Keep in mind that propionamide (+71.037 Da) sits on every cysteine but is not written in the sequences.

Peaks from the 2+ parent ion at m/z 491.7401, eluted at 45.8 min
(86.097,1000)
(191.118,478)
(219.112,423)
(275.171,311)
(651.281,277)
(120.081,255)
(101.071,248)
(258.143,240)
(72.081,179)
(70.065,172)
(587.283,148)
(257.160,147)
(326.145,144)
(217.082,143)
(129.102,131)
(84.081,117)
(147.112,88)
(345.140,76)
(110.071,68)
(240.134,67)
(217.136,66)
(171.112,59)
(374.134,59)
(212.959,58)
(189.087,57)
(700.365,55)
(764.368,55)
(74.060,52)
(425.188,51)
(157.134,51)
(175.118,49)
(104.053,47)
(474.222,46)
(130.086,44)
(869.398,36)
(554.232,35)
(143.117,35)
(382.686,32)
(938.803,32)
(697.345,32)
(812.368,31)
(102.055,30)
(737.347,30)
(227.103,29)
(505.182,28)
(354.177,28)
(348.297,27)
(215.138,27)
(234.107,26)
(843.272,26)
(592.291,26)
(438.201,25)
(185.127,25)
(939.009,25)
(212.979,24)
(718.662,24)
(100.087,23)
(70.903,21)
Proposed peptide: AFLPEMM(+15.99)K
Probability: 50%
Could also be: AFLPEM(+15.99)MK - 45%
From protein: Estradiol 17-beta-dehydrogenase 11 (HSD17B11, Q2KIS5) | Position in protein: 170-177 | Species: Bos taurus
Annotated peaks under the best match: 70.065 imm P, 84.081 imm K-NH3, 86.097 imm L/I, 102.055 imm E, 104.053 imm M, 120.081 imm F, 129.102 y1-H2O, 130.086 y1-NH3, 147.112 y1, 191.118 a2, 219.112 b2, 227.103 internal PE, 326.145 y5^2, 382.686 y6^2, 425.188 y3, 554.232 y4, 587.283 y5-CH4SO, 651.281 y5, 700.365 y6-CH4SO, 764.368 y6

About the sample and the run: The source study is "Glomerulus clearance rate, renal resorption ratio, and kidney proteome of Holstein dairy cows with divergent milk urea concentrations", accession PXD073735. The biological material was derived from Bos taurus. Sample conditions: strain: German Holstein; material: kidney cortex and medulla; medium: total mixed ration, 15% crude protein. Enzyme used for proteolysis: trypsin. The data come from Q Exactive HF.